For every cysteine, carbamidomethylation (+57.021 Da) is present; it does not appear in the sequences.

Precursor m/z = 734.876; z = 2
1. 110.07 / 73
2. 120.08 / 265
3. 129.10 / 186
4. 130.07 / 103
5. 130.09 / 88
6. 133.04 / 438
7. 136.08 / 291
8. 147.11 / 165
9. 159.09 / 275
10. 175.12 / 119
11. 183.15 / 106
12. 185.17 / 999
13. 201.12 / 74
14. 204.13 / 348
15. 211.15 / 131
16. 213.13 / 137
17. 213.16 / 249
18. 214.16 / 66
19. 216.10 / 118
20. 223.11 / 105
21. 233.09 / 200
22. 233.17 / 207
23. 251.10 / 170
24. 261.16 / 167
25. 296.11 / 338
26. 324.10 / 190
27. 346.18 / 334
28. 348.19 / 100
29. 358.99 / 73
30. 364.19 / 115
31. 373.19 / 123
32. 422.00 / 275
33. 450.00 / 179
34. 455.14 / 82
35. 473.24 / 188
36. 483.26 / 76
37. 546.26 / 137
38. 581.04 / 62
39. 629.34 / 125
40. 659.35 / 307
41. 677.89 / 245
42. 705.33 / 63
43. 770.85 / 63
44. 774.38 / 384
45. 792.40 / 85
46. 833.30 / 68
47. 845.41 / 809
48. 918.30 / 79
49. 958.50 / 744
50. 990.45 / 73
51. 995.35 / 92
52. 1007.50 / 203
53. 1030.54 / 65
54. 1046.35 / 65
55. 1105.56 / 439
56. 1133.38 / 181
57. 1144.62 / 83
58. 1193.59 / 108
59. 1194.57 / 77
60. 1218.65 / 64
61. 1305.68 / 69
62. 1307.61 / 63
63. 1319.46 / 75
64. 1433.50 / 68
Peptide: YSLFLADINQER
Reliability: 0.99
PTMs: none; Chemical formula: C66H101N17O21; Monoisotopic mass: 1467.7358 Da; Matched intensity: 39%; Bonds covered: 9 of 11; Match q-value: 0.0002; Protein match: Palmitoyl-protein thioesterase 1 (ppt1, F1R8J6); Precursor neutral mass: 1467.737 Da; Residues the ladder does not order: N9-E11
Peak annotations:
1. 110.07 / 73 = none
2. 120.08 / 265 = immonium F
3. 129.10 / 186 = none
4. 130.07 / 103 = none
5. 130.09 / 88 = none
6. 133.04 / 438 = none
7. 136.08 / 291 = immonium Y
8. 147.11 / 165 = none
9. 159.09 / 275 = none
10. 175.12 / 119 = y_1+
11. 183.15 / 106 = none
12. 185.17 / 999 = none
13. 201.12 / 74 = none
14. 204.13 / 348 = none
15. 211.15 / 131 = none
16. 213.13 / 137 = none
17. 213.16 / 249 = none
18. 214.16 / 66 = none
19. 216.10 / 118 = none
20. 223.11 / 105 = a_2+
21. 233.09 / 200 = b_2-H2O+
22. 233.17 / 207 = none
23. 251.10 / 170 = b_2+
24. 261.16 / 167 = none
25. 296.11 / 338 = none
26. 324.10 / 190 = none
27. 346.18 / 334 = b_3-H2O+
28. 348.19 / 100 = int(SLF)
29. 358.99 / 73 = none
30. 364.19 / 115 = b_3+
31. 373.19 / 123 = none
32. 422.00 / 275 = none
33. 450.00 / 179 = none
34. 455.14 / 82 = none
35. 473.24 / 188 = none
36. 483.26 / 76 = none
37. 546.26 / 137 = y_4+
38. 581.04 / 62 = none
39. 629.34 / 125 = none
40. 659.35 / 307 = y_5+
41. 677.89 / 245 = none
42. 705.33 / 63 = none
43. 770.85 / 63 = none
44. 774.38 / 384 = y_6+
45. 792.40 / 85 = b_7-H2O+
46. 833.30 / 68 = none
47. 845.41 / 809 = y_7+
48. 918.30 / 79 = none
49. 958.50 / 744 = y_8+
50. 990.45 / 73 = none
51. 995.35 / 92 = none
52. 1007.50 / 203 = none
53. 1030.54 / 65 = none
54. 1046.35 / 65 = none
55. 1105.56 / 439 = y_9+
56. 1133.38 / 181 = none
57. 1144.62 / 83 = none
58. 1193.59 / 108 = none
59. 1194.57 / 77 = none
60. 1218.65 / 64 = y_10+
61. 1305.68 / 69 = y_11+
62. 1307.61 / 63 = none
63. 1319.46 / 75 = none
64. 1433.50 / 68 = none

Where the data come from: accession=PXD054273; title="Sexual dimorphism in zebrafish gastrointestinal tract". The sample was sourced from Danio rerio. Recorded for this sample: material: gastrointestinal tract. The peptides come from proteins digested with trypsin. Data were collected with HCD fragmentation on Q Exactive HF.